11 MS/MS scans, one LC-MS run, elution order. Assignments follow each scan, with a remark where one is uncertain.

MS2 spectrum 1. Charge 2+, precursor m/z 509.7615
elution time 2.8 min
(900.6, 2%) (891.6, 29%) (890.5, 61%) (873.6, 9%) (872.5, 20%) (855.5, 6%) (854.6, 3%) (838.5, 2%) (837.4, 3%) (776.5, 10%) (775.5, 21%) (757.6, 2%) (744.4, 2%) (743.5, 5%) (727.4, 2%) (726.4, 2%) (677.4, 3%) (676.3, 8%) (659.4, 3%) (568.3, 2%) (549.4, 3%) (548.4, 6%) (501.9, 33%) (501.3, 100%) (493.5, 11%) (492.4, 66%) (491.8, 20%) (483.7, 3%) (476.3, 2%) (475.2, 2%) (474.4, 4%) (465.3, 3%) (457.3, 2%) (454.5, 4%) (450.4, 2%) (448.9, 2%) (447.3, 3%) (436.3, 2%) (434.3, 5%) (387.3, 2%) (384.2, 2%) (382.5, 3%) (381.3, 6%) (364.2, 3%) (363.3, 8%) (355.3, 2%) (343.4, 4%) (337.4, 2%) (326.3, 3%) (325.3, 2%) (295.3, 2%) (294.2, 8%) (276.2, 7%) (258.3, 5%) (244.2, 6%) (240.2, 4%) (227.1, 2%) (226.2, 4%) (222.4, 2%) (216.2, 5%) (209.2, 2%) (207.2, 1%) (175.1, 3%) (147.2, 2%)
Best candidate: KDVQNSAEK - very high
Peak identities: y1 (147.2), a2 (216.2), b2-18 (226.2), b2 (244.2), y2-18 (258.3), y2 (276.2), b3-18 (325.3), b3-17 (326.3), b3 (343.4), b7-18^2+ (363.3), y4 (434.3), y5 (548.4), y6-17 (659.4), y6 (676.3), y6 13C (677.4), b7-17 (726.4), b7 (743.5), b7 13C (744.4), y7 (775.5), y7 13C (776.5), b8-17 (855.5), b8 (872.5), b8 13C (873.6), y8 (890.5), y8 13C (891.6)

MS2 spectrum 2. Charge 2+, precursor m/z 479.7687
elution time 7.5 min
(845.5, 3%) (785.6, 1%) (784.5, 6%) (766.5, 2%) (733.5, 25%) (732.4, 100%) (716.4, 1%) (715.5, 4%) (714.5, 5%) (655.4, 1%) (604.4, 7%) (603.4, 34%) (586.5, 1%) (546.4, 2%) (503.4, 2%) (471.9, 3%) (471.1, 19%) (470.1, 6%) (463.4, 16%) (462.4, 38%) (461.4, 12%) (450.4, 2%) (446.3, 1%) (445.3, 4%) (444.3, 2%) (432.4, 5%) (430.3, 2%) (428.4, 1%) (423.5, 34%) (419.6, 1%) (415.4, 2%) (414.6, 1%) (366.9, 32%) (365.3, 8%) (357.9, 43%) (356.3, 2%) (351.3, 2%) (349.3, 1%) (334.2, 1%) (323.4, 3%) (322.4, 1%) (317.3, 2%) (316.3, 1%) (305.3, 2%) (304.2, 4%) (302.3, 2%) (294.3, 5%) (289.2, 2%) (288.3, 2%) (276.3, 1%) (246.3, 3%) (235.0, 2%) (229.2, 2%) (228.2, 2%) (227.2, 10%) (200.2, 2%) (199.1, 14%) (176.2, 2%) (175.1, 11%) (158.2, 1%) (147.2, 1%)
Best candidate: IIEGNKER - very high
Peak identities: y1 (175.1), a2 (199.1), b2 (227.2), y2 (304.2), b3 (356.3), y6-18^2+ (357.9), y6^2+ (366.9), y7^2+ (423.5), y3 (432.4), precursor-18^2+ (471.1), y4 (546.4), y5 (603.4), y5 13C (604.4), y6-18 (714.5), y6 (732.4), y6 13C (733.5), b7 (784.5), b7 13C (785.6), y7 (845.5)

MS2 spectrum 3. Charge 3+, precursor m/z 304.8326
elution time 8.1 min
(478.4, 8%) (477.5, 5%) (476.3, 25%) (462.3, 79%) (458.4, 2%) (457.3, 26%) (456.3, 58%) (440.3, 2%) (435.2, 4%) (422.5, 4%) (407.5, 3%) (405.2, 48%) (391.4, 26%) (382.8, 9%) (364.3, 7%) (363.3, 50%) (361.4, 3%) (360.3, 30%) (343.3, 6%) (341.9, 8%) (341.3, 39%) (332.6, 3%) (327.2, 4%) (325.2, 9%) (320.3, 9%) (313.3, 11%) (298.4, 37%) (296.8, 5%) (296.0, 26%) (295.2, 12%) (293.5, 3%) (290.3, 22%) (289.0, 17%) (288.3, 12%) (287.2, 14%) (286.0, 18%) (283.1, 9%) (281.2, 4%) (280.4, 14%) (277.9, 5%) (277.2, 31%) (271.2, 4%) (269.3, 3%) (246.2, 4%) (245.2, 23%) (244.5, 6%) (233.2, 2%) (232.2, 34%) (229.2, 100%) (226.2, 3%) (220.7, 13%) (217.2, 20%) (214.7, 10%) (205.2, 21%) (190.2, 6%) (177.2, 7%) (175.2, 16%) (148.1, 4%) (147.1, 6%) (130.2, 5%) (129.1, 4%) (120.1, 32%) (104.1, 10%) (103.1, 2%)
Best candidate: MRPAPQGR - very high
Peak identities: imm M (104.1), y1 (175.2), y2 (232.2), b5^2+ (277.2), y6^2+ (313.3), b6^2+ (341.3), y3-17 (343.3), y3 (360.3), y3 13C (361.4), y7^2+ (391.4), b4 (456.3)

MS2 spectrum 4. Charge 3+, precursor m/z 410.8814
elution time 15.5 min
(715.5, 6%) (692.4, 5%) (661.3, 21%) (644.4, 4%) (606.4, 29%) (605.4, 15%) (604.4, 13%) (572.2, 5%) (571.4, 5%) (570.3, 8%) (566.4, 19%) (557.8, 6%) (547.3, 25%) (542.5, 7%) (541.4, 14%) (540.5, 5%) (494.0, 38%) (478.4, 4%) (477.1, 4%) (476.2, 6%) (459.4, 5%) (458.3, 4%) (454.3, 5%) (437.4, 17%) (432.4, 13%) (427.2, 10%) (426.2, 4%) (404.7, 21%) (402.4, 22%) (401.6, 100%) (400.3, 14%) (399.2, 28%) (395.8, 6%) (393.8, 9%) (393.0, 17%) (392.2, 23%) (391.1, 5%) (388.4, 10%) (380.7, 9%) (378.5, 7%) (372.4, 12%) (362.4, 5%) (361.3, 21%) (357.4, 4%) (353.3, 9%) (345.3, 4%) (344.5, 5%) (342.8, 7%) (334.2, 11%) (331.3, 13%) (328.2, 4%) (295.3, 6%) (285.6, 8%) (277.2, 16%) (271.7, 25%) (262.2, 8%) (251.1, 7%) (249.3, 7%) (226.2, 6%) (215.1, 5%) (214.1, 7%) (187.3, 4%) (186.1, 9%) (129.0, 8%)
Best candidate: VKENVNDAVDK - very high
Peak identities: y2 (262.2), y6^2+ (331.3), b6^2+ (342.8), b3 (357.4), y3 (361.3), y3 13C (362.4), y7^2+ (380.7), y4 (432.4), b4-17 (454.3), y5 (547.3), y10^2+ (566.4), b5 (570.3), y6 (661.3)

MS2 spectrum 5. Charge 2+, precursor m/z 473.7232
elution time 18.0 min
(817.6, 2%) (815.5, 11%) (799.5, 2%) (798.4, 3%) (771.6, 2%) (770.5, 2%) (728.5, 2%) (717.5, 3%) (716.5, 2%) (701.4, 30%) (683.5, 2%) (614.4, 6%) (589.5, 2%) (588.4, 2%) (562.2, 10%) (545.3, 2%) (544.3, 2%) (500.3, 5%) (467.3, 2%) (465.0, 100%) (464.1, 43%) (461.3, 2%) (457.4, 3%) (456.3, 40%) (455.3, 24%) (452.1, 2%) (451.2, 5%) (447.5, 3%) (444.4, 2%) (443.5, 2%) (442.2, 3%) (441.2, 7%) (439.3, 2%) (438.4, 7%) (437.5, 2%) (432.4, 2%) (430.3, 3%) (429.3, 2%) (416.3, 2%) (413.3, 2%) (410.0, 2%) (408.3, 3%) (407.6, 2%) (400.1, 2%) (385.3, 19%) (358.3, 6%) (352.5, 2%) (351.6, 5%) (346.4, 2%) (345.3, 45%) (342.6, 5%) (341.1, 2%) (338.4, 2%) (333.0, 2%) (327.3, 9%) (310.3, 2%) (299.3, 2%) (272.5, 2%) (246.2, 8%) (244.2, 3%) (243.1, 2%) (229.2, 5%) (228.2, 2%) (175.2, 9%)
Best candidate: MNSNDPIR - very high
Peak identities: y1 (175.2), b2-18 (228.2), b2-17 (229.2), b2 (246.2), y3 (385.3), y7^2+ (408.3), b4-17 (430.3), precursor-18^2+ (465.0), y4 (500.3), b5-17 (545.3), b5 (562.2), y5 (614.4), y6-18 (683.5), y6 (701.4), y7 (815.5)

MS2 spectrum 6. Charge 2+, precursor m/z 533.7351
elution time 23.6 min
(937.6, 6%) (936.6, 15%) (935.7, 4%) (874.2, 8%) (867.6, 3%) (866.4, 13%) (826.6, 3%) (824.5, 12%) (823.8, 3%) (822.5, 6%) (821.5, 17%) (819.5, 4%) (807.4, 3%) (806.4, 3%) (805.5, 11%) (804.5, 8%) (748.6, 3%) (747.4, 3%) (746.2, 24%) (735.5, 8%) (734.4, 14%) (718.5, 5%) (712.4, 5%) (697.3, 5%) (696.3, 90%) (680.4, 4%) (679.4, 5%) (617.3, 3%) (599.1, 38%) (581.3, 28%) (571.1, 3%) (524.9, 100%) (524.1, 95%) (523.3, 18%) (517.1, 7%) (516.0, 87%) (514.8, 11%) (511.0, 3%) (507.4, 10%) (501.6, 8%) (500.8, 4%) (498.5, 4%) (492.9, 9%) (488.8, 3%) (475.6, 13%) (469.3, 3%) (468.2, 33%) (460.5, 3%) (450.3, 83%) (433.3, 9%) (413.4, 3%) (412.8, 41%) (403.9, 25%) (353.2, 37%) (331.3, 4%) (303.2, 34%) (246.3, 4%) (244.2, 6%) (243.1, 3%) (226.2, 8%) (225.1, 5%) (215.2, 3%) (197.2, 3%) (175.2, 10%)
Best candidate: ELQDMM[Oxidation]QR - very high
Peak identities: y1 (175.2), a2 (215.2), b2 (243.1), y2 (303.2), b3-18 (353.2), y6-18^2+ (403.9), y6^2+ (412.8), y3-17 (433.3), y3 (450.3), b4-18 (468.2), precursor-18^2+ (524.9), y4 (581.3), b5 (617.3), y5-17 (679.4), y5 (696.3), y5 13C (697.3), y6 (824.5)

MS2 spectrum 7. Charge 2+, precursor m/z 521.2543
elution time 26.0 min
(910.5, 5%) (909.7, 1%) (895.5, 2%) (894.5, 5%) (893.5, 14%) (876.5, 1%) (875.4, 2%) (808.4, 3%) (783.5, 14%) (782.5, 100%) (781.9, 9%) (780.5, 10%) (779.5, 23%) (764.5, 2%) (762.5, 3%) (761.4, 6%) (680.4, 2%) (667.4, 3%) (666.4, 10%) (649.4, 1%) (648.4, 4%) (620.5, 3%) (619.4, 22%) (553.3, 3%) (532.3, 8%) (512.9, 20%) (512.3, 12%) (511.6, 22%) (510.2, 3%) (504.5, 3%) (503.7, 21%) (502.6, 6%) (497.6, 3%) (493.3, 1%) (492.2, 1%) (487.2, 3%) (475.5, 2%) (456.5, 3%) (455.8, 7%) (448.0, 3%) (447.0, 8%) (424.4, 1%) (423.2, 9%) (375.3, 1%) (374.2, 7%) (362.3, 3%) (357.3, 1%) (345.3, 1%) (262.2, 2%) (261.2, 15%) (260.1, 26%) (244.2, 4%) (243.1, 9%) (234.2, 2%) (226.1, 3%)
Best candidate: MQYSGLQSK - very high
Peak identities: y2 (234.2), b2-17 (243.1), b2 (260.1), y3 (362.3), b3 (423.2), b3 13C (424.4), y8-18^2+ (447.0), y8^2+ (455.8), b4-18 (492.2), b4 (510.2), precursor-18^2+ (512.3), y5 (532.3), y6 (619.4), y6 13C (620.5), y7 (782.5), y7 13C (783.5), b7 (808.4), y8-17 (893.5), y8-17 13C (894.5), b8 (895.5), y8 (910.5)

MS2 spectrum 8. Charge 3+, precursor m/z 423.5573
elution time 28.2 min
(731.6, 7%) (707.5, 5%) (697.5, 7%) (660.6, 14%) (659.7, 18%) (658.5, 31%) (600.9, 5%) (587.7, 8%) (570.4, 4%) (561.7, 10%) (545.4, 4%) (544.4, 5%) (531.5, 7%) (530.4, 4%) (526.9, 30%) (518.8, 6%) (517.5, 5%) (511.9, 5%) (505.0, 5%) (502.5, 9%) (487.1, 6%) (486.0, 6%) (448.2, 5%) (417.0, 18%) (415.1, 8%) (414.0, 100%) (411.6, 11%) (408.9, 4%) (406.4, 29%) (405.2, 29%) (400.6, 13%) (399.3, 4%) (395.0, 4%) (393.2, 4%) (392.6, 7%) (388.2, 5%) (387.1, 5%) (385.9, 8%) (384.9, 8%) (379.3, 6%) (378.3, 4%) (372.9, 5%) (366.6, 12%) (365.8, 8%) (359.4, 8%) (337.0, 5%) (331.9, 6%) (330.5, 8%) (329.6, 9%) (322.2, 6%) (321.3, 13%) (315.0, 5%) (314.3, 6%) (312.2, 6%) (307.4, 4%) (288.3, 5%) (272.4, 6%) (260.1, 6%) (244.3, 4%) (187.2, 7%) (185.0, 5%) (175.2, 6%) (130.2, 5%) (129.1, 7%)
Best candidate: EKFM[Oxidation]RTEAIK - low
Peak identities: b3 or b6^2+ (405.2)

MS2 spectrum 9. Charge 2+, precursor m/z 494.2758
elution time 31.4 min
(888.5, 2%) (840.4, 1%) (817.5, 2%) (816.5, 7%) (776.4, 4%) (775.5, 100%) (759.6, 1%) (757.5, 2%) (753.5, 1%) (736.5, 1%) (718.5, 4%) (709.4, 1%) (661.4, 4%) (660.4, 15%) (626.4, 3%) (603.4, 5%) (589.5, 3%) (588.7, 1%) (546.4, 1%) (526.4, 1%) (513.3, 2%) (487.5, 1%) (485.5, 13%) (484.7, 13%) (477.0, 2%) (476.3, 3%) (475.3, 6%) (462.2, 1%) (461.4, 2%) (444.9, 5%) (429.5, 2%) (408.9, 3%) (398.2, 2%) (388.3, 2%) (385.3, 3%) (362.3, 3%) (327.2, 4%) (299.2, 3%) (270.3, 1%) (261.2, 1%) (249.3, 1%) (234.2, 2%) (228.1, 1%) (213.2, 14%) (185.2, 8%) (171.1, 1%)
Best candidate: GLGVAQDLSK - high
Peak identities: y2 (234.2), a4 (299.2), b4 (327.2), precursor-18^2+ (485.5)

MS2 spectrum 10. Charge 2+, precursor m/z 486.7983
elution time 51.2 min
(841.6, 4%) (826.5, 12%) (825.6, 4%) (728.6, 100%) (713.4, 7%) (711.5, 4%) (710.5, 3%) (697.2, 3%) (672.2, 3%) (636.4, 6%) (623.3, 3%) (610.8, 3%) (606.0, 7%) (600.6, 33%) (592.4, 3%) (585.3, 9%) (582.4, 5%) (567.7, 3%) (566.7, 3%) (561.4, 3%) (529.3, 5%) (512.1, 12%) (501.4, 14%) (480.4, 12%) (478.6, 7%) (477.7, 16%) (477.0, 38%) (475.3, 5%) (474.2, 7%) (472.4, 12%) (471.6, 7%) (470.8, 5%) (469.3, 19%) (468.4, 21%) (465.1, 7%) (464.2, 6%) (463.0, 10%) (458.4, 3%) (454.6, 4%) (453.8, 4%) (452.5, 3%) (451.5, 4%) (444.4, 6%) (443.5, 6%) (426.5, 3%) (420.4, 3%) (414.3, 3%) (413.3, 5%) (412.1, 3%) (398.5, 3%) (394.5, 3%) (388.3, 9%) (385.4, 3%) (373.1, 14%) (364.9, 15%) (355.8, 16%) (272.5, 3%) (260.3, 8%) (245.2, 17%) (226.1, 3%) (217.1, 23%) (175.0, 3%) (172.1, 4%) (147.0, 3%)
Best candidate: MIQVIQLK - very high
Peak identities: a2 (217.1), b2 (245.2), y2 (260.3), y6^2+ (364.9), b3 (373.1), y3 (388.3), b4 (472.4), precursor-18^2+ (477.7), y4 (501.4), b5 (585.3), y5 (600.6), y6-18 (710.5), y6-17 (711.5), b6 (713.4), y6 (728.6), b7 (826.5), y7 (841.6)

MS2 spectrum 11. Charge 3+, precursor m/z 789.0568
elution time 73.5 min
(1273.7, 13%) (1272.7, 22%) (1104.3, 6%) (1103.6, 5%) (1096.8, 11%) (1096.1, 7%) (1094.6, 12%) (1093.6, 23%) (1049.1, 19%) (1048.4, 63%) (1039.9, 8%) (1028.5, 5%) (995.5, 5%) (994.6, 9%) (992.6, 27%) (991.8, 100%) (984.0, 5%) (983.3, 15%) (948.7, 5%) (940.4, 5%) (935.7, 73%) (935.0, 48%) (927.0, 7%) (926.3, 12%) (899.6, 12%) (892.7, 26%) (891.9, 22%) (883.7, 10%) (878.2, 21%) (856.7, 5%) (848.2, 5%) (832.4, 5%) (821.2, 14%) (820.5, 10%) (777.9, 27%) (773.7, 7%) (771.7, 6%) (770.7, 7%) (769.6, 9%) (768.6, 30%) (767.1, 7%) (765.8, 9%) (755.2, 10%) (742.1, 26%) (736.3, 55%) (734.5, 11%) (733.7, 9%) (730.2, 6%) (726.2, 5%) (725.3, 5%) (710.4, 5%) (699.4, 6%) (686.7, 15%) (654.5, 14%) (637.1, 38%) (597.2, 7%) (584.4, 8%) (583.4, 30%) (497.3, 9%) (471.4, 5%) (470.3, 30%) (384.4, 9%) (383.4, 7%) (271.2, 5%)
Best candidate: AAQLLNDMHVPFEMNALSAHR - very high
Peak identities: b3 (271.2), y3 (383.4), b4 (384.4), y4 (470.3), y4 13C (471.4), y5 (583.4), y5 13C (584.4), y11^2+ (637.1), y6 (654.5), y12^2+ (686.7), y19^3+ (742.1), y13^2+ (755.2), y20^3+ (765.8), y7 (768.6), y7 13C (769.6), y14^2+ (820.5), b15^2+ (856.7), y15^2+ (878.2), b16^2+ (891.9), y8 (899.6), y16^2+ (935.0), b17^2+ (948.7), b18-18^2+ or y17-17^2+ (983.3), y17^2+ (991.8), b9 (994.6), b9 13C (995.5), y9 (1028.5), y18^2+ (1048.4), b10 (1093.6), b10 13C (1094.6), b20^2+ (1096.1), y11 (1272.7), y11 13C (1273.7)

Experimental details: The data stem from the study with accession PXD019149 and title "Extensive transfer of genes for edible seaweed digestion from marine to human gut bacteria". Species sampled: Bacteroides thetaiotaomicron. Conditions of this sample: strain: 3731. Digestion protease: trypsin. Data were collected with CID fragmentation on LTQ Orbitrap Classic. Fragment m/z values are accurate only to about 0.5.